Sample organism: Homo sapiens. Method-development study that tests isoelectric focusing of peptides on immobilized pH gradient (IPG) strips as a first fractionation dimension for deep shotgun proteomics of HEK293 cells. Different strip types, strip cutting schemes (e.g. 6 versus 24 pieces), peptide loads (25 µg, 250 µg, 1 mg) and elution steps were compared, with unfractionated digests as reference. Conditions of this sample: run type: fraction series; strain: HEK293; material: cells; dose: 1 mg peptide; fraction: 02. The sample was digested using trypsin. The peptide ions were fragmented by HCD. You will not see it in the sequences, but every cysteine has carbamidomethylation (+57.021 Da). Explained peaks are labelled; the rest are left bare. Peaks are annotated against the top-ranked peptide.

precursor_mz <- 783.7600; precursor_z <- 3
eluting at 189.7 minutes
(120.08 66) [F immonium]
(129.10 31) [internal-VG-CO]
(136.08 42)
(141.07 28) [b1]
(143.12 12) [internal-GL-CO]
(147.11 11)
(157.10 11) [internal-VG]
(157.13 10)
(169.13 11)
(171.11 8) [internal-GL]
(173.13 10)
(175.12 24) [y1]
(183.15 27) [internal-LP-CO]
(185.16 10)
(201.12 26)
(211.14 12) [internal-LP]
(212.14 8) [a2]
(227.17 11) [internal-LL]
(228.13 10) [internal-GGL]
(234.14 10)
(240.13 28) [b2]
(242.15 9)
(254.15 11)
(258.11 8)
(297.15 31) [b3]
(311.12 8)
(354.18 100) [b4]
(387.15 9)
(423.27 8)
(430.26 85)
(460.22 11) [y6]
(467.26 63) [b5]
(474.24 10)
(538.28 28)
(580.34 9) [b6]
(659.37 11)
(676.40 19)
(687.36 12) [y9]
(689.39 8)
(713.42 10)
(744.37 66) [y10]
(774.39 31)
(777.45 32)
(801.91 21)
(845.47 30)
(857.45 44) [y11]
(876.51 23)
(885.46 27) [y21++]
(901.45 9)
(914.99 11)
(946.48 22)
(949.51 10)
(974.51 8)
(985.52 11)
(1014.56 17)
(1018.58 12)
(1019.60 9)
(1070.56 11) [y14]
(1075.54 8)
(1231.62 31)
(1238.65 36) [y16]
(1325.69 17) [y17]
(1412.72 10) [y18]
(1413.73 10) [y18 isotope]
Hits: {"[Carbamyl]-PVGGLLPLFSSPAGGVLGGGLGGGGGR": "99%"}
Modifications: carbamylation on the N-terminus | Elemental formula: C104H169N31O31 | Bond coverage: 15 of 26 | Organism: Homo sapiens | Measured neutral mass: 2348.258 Da | Order not shown by the fragments: P7-F9, P12-A13, G14-V16, G19-L21